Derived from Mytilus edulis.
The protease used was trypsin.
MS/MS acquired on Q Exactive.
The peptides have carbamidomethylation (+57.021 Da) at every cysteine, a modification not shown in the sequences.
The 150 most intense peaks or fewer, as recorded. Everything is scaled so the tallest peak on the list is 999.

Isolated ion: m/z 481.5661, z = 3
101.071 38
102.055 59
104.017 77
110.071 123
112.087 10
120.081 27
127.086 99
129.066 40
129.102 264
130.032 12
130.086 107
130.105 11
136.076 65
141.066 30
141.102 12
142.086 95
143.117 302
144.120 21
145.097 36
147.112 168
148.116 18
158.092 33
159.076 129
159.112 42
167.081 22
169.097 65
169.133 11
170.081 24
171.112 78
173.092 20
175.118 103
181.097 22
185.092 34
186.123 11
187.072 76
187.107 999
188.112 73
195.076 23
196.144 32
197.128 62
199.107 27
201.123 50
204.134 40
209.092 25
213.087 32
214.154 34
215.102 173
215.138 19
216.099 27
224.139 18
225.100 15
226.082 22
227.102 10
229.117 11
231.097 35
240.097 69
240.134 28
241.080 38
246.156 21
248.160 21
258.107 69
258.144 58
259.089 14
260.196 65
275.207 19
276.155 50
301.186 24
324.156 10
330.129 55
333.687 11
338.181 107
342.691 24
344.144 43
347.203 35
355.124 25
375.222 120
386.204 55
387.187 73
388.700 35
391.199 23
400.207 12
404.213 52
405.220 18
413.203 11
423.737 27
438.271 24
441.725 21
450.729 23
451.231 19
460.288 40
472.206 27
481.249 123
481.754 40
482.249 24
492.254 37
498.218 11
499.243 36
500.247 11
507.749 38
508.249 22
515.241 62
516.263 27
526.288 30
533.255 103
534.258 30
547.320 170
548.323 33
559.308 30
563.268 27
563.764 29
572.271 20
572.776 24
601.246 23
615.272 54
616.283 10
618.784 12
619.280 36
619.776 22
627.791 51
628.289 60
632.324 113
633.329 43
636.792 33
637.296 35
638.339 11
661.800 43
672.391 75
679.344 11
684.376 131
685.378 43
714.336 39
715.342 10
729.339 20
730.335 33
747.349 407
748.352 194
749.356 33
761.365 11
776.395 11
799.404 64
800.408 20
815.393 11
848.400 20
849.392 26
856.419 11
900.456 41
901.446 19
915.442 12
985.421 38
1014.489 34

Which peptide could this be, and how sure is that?
AVEENTDHSLTAR [99%]

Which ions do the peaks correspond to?
y1 175.118 | y2 246.156 | y3 347.203 | y4 460.288 | y5 547.320 | y6 684.376 | y6 2+ 342.691 | y7 799.404 | y7 2+ 400.207 | y8 900.456 | y8 2+ 450.729 | y9 1014.489 | y9 2+ 507.749 | y10 2+ 572.271 | y11 2+ 636.792 | b2 171.112 | y1-NH3 158.092 | y6-H2O 2+ 333.687 | y7-H2O 2+ 391.199 | y8-H2O 2+ 441.725 | y10-H2O 2+ 563.268 | y10-NH3 2+ 563.764 | y11-H2O 2+ 627.791 | a2 143.117 | internal HSL 338.181 | internal VEEN 472.206 | immonium E 102.055 | immonium H 110.071 | immonium R-NH3 112.087 | a2 isotope 144.120 | y8 2+ isotope 451.231 | y9 2+ isotope 508.249 | y5 isotope 548.323 | y10 2+ isotope 572.776 | y11-H2O 2+ isotope 628.289 | y11 2+ isotope 637.296 | y6 isotope 685.378 | y7 isotope 800.408

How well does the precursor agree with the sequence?
The m/z calculates to 481.5672, so the error is -2.3 ppm.

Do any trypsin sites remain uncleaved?
None.

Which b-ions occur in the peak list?
b2.

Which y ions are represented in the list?
y1, y2, y3, y4, y5, y6, y7, y8, y9, y10 and y11.